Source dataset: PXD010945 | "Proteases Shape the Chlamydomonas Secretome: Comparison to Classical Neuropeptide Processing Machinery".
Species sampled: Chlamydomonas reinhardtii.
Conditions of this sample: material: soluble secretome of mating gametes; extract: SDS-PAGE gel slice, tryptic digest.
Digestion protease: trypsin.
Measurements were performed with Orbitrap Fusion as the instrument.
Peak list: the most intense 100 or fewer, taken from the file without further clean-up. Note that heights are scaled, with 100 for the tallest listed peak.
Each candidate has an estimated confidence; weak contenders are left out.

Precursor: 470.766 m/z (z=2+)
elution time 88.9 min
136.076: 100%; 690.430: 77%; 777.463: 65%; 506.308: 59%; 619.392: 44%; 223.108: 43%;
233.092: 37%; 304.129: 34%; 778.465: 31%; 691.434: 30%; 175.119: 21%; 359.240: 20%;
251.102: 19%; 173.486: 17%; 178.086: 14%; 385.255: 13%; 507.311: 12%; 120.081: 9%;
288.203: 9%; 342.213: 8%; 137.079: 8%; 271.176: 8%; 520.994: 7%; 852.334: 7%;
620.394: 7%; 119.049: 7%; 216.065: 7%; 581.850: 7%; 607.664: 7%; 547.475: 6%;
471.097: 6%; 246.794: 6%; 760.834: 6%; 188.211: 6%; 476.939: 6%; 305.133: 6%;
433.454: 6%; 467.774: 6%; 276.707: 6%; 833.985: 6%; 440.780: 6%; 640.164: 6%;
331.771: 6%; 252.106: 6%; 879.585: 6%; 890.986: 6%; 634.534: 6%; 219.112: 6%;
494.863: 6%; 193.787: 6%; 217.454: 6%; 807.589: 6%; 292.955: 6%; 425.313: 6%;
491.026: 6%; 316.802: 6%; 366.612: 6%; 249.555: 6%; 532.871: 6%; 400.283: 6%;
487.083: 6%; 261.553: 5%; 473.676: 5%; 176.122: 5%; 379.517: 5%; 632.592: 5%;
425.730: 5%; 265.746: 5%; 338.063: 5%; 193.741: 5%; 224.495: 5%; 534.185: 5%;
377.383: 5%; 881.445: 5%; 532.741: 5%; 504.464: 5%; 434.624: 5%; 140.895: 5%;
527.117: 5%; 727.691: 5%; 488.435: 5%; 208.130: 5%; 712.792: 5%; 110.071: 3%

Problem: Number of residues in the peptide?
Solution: A total of 8 residues.

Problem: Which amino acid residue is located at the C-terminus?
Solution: R, arginine.

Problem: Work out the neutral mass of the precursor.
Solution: First m/z − 1.00728, then × 2: 939.517 Da.

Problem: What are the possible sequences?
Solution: YSALFALR
Match probability: 99%

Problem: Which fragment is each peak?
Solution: imm F = 120.081, imm Y = 136.076, imm Y 13C = 137.079, y1 = 175.119, y1 13C = 176.122, internal-FA = 219.112, a2 = 223.108, b2-18 = 233.092, b2 = 251.102, b2 13C = 252.106, y2-17 = 271.176, y2 = 288.203, b3-18 = 304.129, b3-18 13C = 305.133, y3-17 = 342.213, y3 = 359.240, y4 = 506.308, y4 13C = 507.311, y5 = 619.392, y5 13C = 620.394, y6 = 690.430, y6 13C = 691.434, y7 = 777.463, y7 13C = 778.465

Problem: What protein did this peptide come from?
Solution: Deoxyhypusine hydroxylase (CHLRE_10g435550v5, A8IGJ8), residues 185 to 192.

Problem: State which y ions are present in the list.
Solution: y1, y2, y3, y4, y5, y6 and y7.

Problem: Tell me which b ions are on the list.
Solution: b2.

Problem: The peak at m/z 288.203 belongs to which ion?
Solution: m/z 288.203 is assigned as y2, that is, the last 2 residues (LR), charge 1+.